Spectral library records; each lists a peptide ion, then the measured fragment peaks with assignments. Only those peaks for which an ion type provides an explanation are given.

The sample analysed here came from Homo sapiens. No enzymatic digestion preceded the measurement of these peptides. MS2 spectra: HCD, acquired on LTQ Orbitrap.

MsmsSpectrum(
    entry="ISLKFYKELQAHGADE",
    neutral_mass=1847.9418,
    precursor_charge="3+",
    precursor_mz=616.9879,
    m_z=[110.071,120.080,130.050,136.075,148.060,173.128,183.112,201.123,209.102,242.185,244.092,245.076,263.086,296.195,381.151,476.285,528.203,589.372,599.240,630.798,704.325,710.276,727.295,768.375,822.371,824.919,825.421,840.382,868.432,969.423,1009.566,1097.518,1260.583,1407.643],
    I=[69,71,23,89,47,100,13,80,14,29,14,22,50,13,16,26,53,15,27,14,20,16,18,29,18,15,20,33,32,28,16,20,24,17],
    assignment=["H immonium","F immonium","y1-H2O","Y immonium","y1","a2","b2-H2O","b2","internal-AH","internal-LK","internal-GAD","y2-H2O","y2","b3-H2O","internal-HGAD","internal-SLKF","y5","b5","y6","y11++","y12++","y7-NH3","y7","y13++","y8-H2O","y14++","y14++ isotope","y8","y15++","y9","b8","y10","y11","y12"]
)
Confidence: almost certain